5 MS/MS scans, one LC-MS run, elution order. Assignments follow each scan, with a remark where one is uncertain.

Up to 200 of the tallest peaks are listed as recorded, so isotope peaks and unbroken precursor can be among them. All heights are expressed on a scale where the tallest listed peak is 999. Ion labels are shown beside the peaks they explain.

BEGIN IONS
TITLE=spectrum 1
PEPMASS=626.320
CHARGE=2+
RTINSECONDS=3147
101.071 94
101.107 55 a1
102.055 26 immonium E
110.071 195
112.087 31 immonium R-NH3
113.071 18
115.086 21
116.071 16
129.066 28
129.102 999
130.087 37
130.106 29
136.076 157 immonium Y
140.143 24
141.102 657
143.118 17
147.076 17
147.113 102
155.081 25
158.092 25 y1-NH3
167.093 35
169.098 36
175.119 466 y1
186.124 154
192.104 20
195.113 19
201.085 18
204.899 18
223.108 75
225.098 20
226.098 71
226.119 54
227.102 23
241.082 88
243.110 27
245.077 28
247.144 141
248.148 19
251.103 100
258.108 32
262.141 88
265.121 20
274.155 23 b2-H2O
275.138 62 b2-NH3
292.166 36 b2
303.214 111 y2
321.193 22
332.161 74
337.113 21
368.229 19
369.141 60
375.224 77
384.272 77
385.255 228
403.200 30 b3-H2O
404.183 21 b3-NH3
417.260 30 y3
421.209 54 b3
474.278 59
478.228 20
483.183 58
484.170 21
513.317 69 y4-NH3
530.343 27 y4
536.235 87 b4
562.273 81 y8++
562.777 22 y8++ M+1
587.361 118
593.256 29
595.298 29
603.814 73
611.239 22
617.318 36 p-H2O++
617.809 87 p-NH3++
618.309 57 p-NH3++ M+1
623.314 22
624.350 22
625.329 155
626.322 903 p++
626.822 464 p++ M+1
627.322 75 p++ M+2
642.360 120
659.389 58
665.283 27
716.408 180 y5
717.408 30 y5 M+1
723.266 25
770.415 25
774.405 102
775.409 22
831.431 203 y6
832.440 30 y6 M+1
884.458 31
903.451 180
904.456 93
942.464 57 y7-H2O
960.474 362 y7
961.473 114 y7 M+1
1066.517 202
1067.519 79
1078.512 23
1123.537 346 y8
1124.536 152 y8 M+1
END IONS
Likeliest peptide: KYEDE(cam)INKR
Reliability: toss-up
Other candidates: KYED(cam)EINKR - long shot

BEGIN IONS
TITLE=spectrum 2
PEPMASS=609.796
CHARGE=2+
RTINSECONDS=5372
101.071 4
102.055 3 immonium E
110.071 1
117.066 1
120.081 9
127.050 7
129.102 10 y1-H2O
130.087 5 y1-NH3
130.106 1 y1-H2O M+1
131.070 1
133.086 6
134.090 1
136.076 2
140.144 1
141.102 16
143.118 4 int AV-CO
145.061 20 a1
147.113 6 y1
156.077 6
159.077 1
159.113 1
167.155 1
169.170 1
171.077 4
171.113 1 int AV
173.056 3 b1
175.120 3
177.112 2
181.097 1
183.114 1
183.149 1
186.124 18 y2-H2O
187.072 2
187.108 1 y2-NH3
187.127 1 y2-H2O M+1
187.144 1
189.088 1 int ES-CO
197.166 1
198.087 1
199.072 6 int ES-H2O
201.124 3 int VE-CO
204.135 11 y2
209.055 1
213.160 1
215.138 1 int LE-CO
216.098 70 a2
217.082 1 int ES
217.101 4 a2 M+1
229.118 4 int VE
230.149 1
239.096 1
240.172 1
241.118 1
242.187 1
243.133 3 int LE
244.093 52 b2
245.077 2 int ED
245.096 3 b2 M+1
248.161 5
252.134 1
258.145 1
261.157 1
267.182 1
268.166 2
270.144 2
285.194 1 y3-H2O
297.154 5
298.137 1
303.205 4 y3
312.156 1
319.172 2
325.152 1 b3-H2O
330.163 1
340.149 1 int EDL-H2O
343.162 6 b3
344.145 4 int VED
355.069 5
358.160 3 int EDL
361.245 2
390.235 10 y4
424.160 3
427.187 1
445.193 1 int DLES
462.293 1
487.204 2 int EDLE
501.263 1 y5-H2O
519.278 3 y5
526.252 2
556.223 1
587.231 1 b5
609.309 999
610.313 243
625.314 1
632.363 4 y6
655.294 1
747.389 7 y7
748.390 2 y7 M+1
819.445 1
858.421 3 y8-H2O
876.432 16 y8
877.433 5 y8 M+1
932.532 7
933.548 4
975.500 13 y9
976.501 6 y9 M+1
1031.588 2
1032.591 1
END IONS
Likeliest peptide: (cam)-DAVEDLESVGK
Reliability: very likely
Formula: C50H83N13O22
Share of listed intensity explained: 19%
Source protein: Dermcidin (DCD, P81605)
Residues whose order the peaks leave open: none

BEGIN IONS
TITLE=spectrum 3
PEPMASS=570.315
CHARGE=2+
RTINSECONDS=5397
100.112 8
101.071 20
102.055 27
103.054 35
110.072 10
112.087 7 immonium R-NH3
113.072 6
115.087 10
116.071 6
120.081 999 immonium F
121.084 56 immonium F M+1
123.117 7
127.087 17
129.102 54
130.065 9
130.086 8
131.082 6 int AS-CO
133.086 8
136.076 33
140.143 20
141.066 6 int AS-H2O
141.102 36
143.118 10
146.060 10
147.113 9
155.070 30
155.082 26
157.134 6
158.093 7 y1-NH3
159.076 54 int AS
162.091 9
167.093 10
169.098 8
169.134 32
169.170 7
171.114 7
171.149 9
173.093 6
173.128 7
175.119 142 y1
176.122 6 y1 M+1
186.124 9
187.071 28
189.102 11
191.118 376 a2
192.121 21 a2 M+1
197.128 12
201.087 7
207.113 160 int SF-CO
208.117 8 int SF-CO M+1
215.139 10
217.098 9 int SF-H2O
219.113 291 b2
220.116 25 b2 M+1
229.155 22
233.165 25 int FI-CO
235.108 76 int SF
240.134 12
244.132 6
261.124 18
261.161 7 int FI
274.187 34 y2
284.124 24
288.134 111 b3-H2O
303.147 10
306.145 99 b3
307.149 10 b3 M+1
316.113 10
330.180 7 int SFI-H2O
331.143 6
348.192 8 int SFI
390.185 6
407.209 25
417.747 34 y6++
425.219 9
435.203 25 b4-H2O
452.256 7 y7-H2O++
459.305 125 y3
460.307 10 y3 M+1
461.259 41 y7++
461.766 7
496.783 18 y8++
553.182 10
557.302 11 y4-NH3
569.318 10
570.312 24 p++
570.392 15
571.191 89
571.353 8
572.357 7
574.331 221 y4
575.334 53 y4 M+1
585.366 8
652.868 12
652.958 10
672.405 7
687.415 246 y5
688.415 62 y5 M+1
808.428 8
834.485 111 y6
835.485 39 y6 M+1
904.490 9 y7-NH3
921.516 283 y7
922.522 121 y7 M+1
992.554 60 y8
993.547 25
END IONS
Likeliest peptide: FASFIDK(cam)VR
Reliability: likely

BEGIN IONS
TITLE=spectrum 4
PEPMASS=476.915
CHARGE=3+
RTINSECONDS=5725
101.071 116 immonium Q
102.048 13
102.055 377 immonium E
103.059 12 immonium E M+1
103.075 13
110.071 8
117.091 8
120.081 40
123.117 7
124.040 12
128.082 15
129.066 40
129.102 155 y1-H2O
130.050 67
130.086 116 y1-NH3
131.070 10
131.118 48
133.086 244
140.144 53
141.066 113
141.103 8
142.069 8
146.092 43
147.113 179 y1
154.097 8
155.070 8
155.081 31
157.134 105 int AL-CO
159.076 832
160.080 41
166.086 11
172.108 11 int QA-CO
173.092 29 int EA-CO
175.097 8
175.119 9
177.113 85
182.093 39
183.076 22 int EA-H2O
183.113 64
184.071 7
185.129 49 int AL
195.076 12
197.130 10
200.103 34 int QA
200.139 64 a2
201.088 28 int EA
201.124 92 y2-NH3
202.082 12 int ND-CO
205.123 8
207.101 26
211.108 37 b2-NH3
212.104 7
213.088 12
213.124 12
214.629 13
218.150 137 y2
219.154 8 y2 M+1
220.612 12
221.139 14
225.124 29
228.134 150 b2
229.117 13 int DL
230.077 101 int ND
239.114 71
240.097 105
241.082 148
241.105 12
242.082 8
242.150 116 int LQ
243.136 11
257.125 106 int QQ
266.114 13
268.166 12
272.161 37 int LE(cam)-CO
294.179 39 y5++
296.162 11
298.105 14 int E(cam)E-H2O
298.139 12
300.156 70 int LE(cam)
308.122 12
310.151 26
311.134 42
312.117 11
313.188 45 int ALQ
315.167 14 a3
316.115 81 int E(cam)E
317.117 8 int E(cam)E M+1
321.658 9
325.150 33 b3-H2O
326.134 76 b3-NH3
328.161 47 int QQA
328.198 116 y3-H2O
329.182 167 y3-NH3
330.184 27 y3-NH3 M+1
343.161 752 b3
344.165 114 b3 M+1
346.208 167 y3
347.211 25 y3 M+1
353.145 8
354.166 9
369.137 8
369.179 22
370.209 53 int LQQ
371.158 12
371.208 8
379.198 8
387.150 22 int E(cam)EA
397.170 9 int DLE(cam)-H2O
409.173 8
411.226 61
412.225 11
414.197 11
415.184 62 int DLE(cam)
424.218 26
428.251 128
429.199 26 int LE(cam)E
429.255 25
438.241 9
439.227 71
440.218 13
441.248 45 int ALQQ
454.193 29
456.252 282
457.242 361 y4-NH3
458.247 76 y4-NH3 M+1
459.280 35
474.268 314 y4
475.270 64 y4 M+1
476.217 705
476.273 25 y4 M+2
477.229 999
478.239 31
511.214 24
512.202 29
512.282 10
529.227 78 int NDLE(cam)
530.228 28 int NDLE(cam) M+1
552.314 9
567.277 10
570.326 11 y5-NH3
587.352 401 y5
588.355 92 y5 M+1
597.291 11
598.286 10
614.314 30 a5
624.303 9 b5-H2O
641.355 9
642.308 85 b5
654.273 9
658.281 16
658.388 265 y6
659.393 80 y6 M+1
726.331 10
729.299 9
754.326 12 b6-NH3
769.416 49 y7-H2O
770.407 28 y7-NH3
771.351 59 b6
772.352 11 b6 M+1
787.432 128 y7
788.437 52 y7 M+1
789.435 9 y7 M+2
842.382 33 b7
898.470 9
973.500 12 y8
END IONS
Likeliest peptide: LNDLE(cam)EALQQAK
Reliability: very likely
Formula: C60H101N17O23
Share of listed intensity explained: 55%
Source protein: Keratin, type II cytoskeletal 2 epidermal (KRT2, P35908)
Residues whose order the peaks leave open: L1-N2

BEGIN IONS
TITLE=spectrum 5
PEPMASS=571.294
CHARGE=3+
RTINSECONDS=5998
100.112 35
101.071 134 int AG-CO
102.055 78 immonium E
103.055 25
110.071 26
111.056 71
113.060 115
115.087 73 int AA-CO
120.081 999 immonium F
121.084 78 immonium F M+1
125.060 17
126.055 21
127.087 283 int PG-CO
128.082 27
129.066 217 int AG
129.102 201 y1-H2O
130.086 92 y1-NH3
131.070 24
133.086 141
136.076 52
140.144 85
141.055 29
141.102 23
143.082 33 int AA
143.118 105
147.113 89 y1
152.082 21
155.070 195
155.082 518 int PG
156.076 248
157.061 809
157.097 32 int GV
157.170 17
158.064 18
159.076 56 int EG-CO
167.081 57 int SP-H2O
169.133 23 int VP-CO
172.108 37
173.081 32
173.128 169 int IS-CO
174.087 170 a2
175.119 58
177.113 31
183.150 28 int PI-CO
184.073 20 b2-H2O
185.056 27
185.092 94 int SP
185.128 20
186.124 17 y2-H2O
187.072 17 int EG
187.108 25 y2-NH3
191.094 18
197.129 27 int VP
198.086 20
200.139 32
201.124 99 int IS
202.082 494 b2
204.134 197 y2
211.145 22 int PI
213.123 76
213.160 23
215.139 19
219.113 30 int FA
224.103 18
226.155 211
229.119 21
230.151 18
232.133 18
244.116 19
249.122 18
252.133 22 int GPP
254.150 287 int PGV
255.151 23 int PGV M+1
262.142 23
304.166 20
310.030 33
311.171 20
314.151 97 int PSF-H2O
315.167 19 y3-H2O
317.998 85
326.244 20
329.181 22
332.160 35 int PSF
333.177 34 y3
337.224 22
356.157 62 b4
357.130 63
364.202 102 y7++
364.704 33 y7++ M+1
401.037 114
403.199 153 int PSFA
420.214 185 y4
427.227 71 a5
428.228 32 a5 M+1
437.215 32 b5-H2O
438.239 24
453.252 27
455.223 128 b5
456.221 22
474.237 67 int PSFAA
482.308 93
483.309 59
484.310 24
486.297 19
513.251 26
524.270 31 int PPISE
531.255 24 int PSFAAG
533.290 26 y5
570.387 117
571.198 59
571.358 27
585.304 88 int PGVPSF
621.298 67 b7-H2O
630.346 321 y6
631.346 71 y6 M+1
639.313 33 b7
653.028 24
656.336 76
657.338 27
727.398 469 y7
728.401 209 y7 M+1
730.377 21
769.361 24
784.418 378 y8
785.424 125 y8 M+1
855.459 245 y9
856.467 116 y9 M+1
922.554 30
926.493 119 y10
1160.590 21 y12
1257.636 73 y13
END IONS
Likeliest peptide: (cam)-GSPGVPSFAAGPPISEGK
Reliability: likely

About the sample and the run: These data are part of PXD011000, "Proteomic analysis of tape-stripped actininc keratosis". Source species: Homo sapiens. Sample details: material: skin stratum corneum (tape strip); clinical group: normal skin. The peptides result from digestion with trypsin. Spectra from Q Exactive, fragmentation method HCD.